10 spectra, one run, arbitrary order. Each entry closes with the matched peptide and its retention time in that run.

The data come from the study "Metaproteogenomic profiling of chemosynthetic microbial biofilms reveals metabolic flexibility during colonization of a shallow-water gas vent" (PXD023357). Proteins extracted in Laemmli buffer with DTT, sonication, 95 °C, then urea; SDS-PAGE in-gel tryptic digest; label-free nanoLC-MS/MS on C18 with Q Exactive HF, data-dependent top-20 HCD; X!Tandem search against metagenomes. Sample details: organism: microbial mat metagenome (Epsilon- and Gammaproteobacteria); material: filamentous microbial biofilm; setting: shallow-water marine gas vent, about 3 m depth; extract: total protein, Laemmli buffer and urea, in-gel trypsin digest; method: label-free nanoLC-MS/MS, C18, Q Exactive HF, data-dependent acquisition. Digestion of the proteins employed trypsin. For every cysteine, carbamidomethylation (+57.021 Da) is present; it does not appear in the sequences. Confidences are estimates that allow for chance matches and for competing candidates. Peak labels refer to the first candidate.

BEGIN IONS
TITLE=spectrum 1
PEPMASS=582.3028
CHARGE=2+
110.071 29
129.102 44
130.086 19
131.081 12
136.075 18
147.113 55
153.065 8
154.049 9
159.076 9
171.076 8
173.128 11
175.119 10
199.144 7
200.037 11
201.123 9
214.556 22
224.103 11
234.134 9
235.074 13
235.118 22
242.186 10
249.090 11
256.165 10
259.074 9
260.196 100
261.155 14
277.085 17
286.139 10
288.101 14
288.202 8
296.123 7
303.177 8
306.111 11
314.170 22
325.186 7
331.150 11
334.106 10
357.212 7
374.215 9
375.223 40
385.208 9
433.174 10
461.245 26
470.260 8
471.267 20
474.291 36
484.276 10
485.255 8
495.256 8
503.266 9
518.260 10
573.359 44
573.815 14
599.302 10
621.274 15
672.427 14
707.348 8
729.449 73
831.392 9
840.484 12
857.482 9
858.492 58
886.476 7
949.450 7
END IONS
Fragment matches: [(260.196, "y2"), (729.449, "y7"), (858.492, "y8"), (147.113, "y1"), (129.102, "y1-H2O"), (573.359, "y5"), (375.223, "y3"), (474.291, "y4"), (314.170, "int. VVD"), (471.267, "y9-CH4SO^2"), (130.086, "y1-NH3"), (277.085, "int. M[Oxidation]E"), (672.427, "y6"), (288.101, "b3-H2O"), (235.074, "int. SM[Oxidation]"), (840.484, "y8-H2O"), (131.081, "a2"), (306.111, "b3"), (249.090, "int. M[Oxidation]E-CO"), (256.165, "int. GVV"), (242.186, "y2-H2O"), (334.106, "int. M[Oxidation]EG"), (286.139, "int. EGV"), (433.174, "int. M[Oxidation]EGV"), (159.076, "b2"), (503.266, "y9^2"), (385.208, "int. EGVV"), (259.074, "int. M[Oxidation]E-H2O"), (199.144, "int. VV"), (357.212, "y3-H2O")]
Peptide call: ASM[Oxidation]EGVVVDIK [confident]
Eluted at 74.7 min

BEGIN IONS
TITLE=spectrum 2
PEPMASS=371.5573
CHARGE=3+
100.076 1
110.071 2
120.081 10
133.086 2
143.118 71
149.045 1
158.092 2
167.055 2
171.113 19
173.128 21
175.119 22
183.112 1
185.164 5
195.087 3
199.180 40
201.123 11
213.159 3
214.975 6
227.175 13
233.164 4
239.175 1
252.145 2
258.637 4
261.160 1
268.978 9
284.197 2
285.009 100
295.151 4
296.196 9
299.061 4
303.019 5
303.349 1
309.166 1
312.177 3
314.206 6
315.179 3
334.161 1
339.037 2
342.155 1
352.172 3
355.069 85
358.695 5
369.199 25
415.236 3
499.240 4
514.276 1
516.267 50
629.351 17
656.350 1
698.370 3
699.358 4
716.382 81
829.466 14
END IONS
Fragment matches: [(716.382, "y6"), (143.118, "a2"), (516.267, "y4"), (199.180, "int. IL-CO"), (369.199, "y3"), (175.119, "y1"), (173.128, "int. LS-CO"), (171.113, "b2"), (629.351, "y5"), (829.466, "y7"), (227.175, "int. IL"), (201.123, "int. LS"), (120.081, "F immonium"), (296.196, "int. ILS-H2O"), (314.206, "int. ILS"), (185.164, "int. VI-CO"), (358.695, "y6^2"), (699.358, "y6-NH3"), (499.240, "y4-NH3"), (295.151, "y2-NH3"), (258.637, "y4^2"), (233.164, "int. LF-CO"), (698.370, "y6-H2O"), (352.172, "y3-NH3"), (195.087, "int. GH"), (312.177, "y2"), (213.159, "int. VI"), (415.236, "y7^2"), (315.179, "y5^2"), (284.197, "b3"), (110.071, "H immonium"), (158.092, "y1-NH3"), (183.112, "int. LS-H2O"), (261.160, "int. LF"), (342.155, "int. FGH")]
Peptide call: AVILSLFGHR [confident]
Eluted at 131.3 min

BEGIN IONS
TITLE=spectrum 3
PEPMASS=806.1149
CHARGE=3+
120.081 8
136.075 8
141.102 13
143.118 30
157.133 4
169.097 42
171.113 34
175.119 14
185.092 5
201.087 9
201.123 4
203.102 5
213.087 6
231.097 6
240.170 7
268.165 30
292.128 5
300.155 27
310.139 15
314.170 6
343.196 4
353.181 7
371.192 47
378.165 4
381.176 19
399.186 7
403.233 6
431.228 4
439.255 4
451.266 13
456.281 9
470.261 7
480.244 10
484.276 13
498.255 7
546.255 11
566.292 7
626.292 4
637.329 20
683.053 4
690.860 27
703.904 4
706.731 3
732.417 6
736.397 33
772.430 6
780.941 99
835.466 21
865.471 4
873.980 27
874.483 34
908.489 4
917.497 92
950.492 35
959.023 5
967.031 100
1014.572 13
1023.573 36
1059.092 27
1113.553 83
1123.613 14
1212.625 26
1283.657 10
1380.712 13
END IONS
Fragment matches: [(967.031, "y17^2"), (780.941, "y14^2"), (917.497, "y16^2"), (371.192, "b4"), (1023.573, "y18^2"), (874.483, "y15^2 isotope"), (171.113, "b2"), (143.118, "a2"), (1059.092, "y19^2"), (873.980, "y15^2"), (300.155, "b3"), (1123.613, "y20^2"), (175.119, "y1"), (1014.572, "y9"), (484.276, "b5"), (201.087, "int. EA"), (456.281, "a5"), (353.181, "b4-H2O"), (732.417, "y13^2"), (772.430, "y14-NH3^2"), (314.170, "int. LEA"), (703.904, "y12^2"), (343.196, "a4"), (908.489, "y16-H2O^2"), (865.471, "y15-NH3^2")]
Peptide call: GLEAIVSWPGHRVPCVLGVLTR [confident]
Eluted at 143.9 min

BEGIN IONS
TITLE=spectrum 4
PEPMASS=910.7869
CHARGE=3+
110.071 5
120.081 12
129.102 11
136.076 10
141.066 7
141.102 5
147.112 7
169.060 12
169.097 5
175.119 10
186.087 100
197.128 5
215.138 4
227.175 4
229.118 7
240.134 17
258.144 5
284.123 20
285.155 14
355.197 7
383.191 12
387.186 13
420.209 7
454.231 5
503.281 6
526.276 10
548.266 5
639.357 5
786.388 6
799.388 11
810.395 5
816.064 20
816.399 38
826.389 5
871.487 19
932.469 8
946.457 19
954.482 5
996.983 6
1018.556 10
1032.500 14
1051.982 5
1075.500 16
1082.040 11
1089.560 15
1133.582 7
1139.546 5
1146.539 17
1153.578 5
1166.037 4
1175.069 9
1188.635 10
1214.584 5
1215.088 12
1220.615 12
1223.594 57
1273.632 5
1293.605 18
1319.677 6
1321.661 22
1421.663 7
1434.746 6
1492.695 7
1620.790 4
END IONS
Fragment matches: [(186.087, "b2"), (1223.594, "y21^2"), (816.399, "y21^3 isotope"), (284.123, "int. PAD"), (816.064, "y21^3"), (946.457, "y7"), (1293.605, "y10"), (1146.539, "y9"), (240.134, "int. EK-H2O"), (1075.500, "y8"), (285.155, "b3"), (1032.500, "y17^2"), (383.191, "int. VPAD"), (1220.615, "b12-H2O"), (1215.088, "y21-NH3^2"), (169.060, "b2-NH3"), (120.081, "F immonium"), (799.388, "y6"), (1082.040, "y18^2"), (526.276, "y4"), (175.119, "y1"), (1175.069, "y20^2"), (932.469, "y15^2"), (1492.695, "y12"), (1421.663, "y11"), (996.983, "y16^2"), (169.097, "int. PA"), (1139.546, "y19^2"), (454.231, "int. PADVA"), (258.144, "int. EK"), (141.102, "int. PA-CO"), (1214.584, "y21-H2O^2"), (639.357, "y5"), (197.128, "int. VP"), (1620.790, "y13")]
Peptide call: ANVPADVAEKDKAQFAEFCIGFFR [confident]
Eluted at 138.5 min

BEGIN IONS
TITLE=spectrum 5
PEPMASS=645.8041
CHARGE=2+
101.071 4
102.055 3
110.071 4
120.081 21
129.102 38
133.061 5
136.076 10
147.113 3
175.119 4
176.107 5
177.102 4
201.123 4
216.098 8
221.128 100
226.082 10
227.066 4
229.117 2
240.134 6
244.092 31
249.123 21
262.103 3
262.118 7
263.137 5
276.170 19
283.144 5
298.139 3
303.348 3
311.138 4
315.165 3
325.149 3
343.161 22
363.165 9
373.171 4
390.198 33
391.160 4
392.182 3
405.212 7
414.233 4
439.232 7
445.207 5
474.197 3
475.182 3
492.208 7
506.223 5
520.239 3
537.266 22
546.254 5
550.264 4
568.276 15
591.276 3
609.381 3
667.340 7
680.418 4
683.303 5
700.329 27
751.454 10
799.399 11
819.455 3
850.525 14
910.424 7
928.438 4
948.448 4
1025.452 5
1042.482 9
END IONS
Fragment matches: [(221.128, "a2"), (390.198, "y3"), (244.092, "y2-H2O"), (700.329, "y5"), (537.266, "y4"), (343.161, "int. NEV"), (249.123, "b2"), (120.081, "F immonium"), (276.170, "int. FK"), (568.276, "int. YFKE"), (799.399, "y6"), (136.076, "Y immonium"), (1042.482, "y8"), (363.165, "b3"), (262.118, "int. FN"), (492.208, "b4"), (405.212, "int. FKE"), (439.232, "int. YFK"), (910.424, "y7-H2O"), (283.144, "int. YF-CO"), (263.137, "int. VY"), (683.303, "y5-NH3"), (506.223, "int. NEVY"), (133.061, "y1"), (1025.452, "y8-NH3"), (373.171, "y3-NH3"), (201.123, "int. EV-CO"), (391.160, "int. FNE"), (311.138, "int. YF"), (928.438, "y7"), (520.239, "y4-NH3"), (262.103, "y2"), (102.055, "E immonium"), (475.182, "b4-NH3"), (474.197, "b4-H2O"), (591.276, "b5"), (325.149, "int. NEV-H2O"), (392.182, "int. EVY"), (229.117, "int. EV")]
Peptide call: TFNEVYFKEN [confident]
Likely also present: VGDGIVAAHIIAR (2+, m/z 646.38): y1 175.119, y5 609.381, y6 680.418, y7 751.454, y8 850.525
Eluted at 91.5 min

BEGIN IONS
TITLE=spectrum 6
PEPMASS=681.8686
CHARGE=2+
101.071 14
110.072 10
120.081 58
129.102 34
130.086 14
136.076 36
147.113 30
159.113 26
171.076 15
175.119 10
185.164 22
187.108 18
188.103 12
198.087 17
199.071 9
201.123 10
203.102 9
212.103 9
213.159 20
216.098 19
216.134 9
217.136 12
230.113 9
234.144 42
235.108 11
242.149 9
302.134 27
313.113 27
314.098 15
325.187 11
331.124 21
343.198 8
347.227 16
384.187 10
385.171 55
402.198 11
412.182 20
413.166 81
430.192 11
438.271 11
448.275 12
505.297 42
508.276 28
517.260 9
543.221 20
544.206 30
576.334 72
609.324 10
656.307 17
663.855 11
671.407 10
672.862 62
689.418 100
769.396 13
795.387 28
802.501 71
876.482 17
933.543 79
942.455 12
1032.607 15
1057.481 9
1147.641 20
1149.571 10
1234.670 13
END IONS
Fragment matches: [(689.418, "y7"), (413.166, "b4-NH3"), (933.543, "y9"), (576.334, "y6"), (802.501, "y8"), (672.862, "prec-H2O^2"), (505.297, "y5"), (234.144, "y2"), (129.102, "y1-H2O"), (544.206, "b5-NH3"), (147.113, "y1"), (302.134, "int. SDV"), (313.113, "b3-H2O"), (331.124, "b3"), (1147.641, "y11"), (412.182, "b4-H2O"), (543.221, "b5-H2O"), (216.098, "b2"), (198.087, "b2-H2O"), (656.307, "b6-H2O"), (347.227, "y3"), (1032.607, "y10"), (314.098, "b3-NH3"), (101.071, "a1"), (130.086, "y1-NH3"), (769.396, "b7-H2O"), (1234.670, "y12"), (188.103, "a2"), (448.275, "y4"), (430.192, "b4"), (402.198, "a4"), (609.324, "y12-NH3^2"), (671.407, "y7-H2O"), (201.123, "int. LS"), (199.071, "b2-NH3"), (216.134, "y2-H2O"), (212.103, "int. AGT-H2O"), (230.113, "int. AGT"), (242.149, "int. LAG"), (343.198, "int. LAGT")]
Peptide call: QSDVMILAGTLSK [confident]
Eluted at 129.2 min

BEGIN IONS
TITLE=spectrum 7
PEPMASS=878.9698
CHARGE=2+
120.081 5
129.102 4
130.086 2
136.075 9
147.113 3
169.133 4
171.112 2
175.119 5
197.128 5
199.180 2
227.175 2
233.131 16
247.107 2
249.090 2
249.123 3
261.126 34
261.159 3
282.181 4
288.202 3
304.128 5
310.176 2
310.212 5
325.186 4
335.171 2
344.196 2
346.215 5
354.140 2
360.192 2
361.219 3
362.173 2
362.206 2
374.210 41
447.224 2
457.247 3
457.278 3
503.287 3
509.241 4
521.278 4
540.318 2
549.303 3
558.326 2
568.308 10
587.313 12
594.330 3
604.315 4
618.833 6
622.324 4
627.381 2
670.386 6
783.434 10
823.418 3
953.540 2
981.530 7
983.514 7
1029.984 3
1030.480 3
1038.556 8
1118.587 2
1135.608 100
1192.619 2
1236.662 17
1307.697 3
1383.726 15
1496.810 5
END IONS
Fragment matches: [(1135.608, "y11"), (374.210, "b3"), (261.126, "b2"), (1236.662, "y12"), (233.131, "a2"), (1383.726, "y13"), (587.313, "y5"), (783.434, "y7"), (568.308, "y11^2"), (1038.556, "y10"), (981.530, "y9"), (618.833, "y12^2"), (310.212, "b3-CH4SO"), (197.128, "b2-CH4SO"), (346.215, "a3"), (120.081, "F immonium"), (1496.810, "y14"), (175.119, "y1"), (604.315, "b5-H2O"), (622.324, "b5"), (521.278, "b4"), (457.278, "b4-CH4SO"), (261.159, "int. LF"), (249.123, "int. FT"), (594.330, "a5"), (549.303, "int. PGPTPV"), (361.219, "y3"), (558.326, "b5-CH4SO"), (199.180, "int. LL-CO"), (227.175, "int. LL"), (1118.587, "y11-NH3"), (362.206, "int. LFT"), (344.196, "y3-NH3")]
Peptide call: M[Oxidation]LLFTPGPTPVPESVR [confident]
Eluted at 131.6 min

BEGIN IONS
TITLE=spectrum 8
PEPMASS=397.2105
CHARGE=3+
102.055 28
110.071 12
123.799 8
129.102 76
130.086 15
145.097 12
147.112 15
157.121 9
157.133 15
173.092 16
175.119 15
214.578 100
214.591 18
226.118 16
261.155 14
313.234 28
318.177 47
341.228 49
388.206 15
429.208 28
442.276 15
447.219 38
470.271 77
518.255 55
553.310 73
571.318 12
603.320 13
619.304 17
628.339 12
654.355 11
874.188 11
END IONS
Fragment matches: [(470.271, "b4"), (129.102, "y1-H2O"), (553.310, "b5-H2O"), (518.255, "y5"), (341.228, "b3"), (318.177, "y3"), (447.219, "y4"), (102.055, "E immonium"), (429.208, "y4-H2O"), (313.234, "a3"), (619.304, "y6"), (173.092, "int. TA"), (130.086, "y1-NH3"), (147.112, "y1"), (442.276, "a4"), (261.155, "y2"), (145.097, "int. TA-CO"), (571.318, "b5"), (654.355, "b6-H2O")]
Peptide call: RAIETTAEGNK [confident]
Eluted at 29.1 min

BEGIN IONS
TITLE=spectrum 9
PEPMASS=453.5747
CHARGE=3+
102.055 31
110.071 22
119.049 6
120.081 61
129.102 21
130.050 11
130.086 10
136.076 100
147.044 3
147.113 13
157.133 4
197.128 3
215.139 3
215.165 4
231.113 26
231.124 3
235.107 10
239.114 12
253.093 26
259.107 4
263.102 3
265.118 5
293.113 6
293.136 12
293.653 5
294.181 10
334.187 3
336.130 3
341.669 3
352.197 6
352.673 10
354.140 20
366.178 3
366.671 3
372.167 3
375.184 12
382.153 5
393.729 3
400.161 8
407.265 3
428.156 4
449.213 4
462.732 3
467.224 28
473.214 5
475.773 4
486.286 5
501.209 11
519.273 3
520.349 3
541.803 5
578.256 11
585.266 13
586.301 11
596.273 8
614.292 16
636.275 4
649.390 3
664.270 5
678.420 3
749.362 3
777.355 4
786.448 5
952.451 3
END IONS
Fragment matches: [(120.081, "F immonium"), (102.055, "E immonium"), (231.113, "a2"), (110.071, "H immonium"), (129.102, "y1-H2O"), (147.113, "y1"), (294.181, "y2"), (130.086, "y1-NH3"), (786.448, "y6"), (486.286, "y8^2"), (541.803, "y9-H2O^2"), (259.107, "b2"), (393.729, "y6^2"), (649.390, "y5"), (407.265, "y3"), (520.349, "y4"), (952.451, "b8")]
Peptide call: [Gln->pyro-Glu]-QFEGKHELLFK [confident]
Eluted at 106.8 min

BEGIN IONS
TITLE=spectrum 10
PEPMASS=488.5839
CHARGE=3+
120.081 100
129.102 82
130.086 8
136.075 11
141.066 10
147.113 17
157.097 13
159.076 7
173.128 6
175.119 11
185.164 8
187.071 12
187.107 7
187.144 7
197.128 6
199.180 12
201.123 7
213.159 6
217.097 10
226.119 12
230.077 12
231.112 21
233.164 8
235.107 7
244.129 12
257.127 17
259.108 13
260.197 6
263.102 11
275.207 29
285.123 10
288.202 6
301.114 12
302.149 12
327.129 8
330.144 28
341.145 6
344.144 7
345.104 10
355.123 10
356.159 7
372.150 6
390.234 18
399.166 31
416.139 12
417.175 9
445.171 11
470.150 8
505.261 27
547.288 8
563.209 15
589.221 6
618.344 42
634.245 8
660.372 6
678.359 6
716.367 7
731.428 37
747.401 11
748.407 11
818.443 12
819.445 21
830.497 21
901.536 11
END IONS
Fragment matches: [(120.081, "F immonium"), (129.102, "y1-H2O"), (618.344, "y5"), (731.428, "y6"), (275.207, "y2"), (505.261, "y4"), (830.497, "y7"), (390.234, "y3"), (147.113, "y1"), (563.209, "b5"), (301.114, "int. DNA"), (416.139, "int. DDNA"), (244.129, "y4-H2O^2"), (901.536, "y8"), (263.102, "b2"), (345.104, "int. DDN"), (130.086, "y1-NH3"), (634.245, "b6"), (187.107, "y3-NH3^2"), (235.107, "a2"), (344.144, "int. IDD"), (372.150, "int. DNAA")]
Peptide call: FDDNAAVIIDDKK [confident]
Eluted at 79.6 min